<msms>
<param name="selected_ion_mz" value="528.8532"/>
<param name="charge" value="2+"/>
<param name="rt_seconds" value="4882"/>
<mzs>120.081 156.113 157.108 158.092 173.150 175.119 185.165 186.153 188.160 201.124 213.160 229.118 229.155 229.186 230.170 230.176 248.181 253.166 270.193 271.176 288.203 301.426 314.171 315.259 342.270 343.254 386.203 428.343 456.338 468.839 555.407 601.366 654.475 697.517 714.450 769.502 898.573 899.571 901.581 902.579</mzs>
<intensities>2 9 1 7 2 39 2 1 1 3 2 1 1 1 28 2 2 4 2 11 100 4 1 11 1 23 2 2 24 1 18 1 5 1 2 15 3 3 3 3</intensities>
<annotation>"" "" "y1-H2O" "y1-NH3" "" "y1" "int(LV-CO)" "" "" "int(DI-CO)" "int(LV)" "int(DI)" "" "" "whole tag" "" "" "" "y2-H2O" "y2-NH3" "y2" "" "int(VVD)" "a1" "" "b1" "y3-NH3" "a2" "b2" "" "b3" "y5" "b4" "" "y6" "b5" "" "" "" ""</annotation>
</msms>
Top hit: [TMT6plex]-LLVVDIR, probability 99%
Mods: a TMT 6/10/11-plex tag on the N-terminus
Molecular formula: C46[13C]4H90N11[15N]O12
Error: +1.2 ppm
Explained intensity: 87%
Cleavages seen: 6 of 6
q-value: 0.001
Protein match: TBC domain-containing protein kinase-like protein (Tbck, Q8BM85)
Species: Mus musculus
Residues whose order the peaks leave open: none

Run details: Organism(s): Mus musculus. Conditions of this sample: run type: fraction series; material: hippocampus; time: 12 months of age; extract: RIPA-insoluble fraction (8 M urea, 2% SDS); tmt mix: wild type and N40K transgenic; fraction: 29. The proteins had been digested by trypsin. Which instrument and fragmentation? Q Exactive HF and HCD.